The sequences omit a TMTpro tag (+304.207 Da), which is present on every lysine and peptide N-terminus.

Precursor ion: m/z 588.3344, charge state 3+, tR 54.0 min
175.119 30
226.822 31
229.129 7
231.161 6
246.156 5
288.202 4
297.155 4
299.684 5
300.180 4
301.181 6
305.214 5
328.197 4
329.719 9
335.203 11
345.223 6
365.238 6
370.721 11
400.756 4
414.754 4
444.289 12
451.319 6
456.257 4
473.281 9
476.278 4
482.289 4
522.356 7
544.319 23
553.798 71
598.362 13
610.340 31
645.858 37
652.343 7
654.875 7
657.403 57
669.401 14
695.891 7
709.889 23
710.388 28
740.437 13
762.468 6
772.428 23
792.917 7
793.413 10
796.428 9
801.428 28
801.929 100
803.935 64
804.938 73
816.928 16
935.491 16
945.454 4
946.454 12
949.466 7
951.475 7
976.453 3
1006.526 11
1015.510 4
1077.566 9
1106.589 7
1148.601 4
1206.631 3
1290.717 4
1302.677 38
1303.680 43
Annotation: y1 +R = 175.119, y2 +A = 246.156, y3 +V = 345.223, y4 +Q = 473.281, y5 +A = 544.319, y6 +L = 657.403, y7 +D = 772.428, y8 +Y = 935.491, y9 +A = 1006.526, y10 +A = 1077.566, y11 +A = 1148.601, y13 +PG = 1302.677, b1^2 +R = 231.161, b6^2 = 414.754, b8 +YD = 1106.589, b8^2 = 553.798, b9^2 +L = 610.340, b10 +A = 1290.717, b10^2 = 645.858, b11^2 +Q = 709.889, y2-NH3 = 229.129, y3-NH3 = 328.197, y4-NH3 = 456.257, b3-NH3 = 598.362, b3-NH3^2 = 299.684, b4-NH3 = 669.401, b4-NH3^2 = 335.203, b5-NH3 = 740.437, b5-NH3^2 = 370.721, int. PGAA = 297.155, cleaved tag = 305.214, b11^2 13C = 710.388, y13 13C = 1303.680
Sequence: RPGAAAYDLAQVAR
Conf.: almost certain, 99%
Calculated mass: 1761.9811 Da
Precursor mass error: +0.2 ppm
Share of listed intensity explained: 55%
Bonds covered: 12 of 13
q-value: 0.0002
Precursor neutral mass: 1761.981 Da
Residues whose order the peaks leave open: P2-G3

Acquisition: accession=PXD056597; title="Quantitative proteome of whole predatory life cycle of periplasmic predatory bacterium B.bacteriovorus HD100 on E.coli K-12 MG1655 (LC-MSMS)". The sample was sourced from Bdellovibrio bacteriovorus HD100. Recorded for this sample: strain: HD100 and K-12 MG1655; material: cell pellet; genotype: wild type; medium: Ca/HEPES buffer. Digestion: trypsin. Instrument | Orbitrap Fusion Lumos.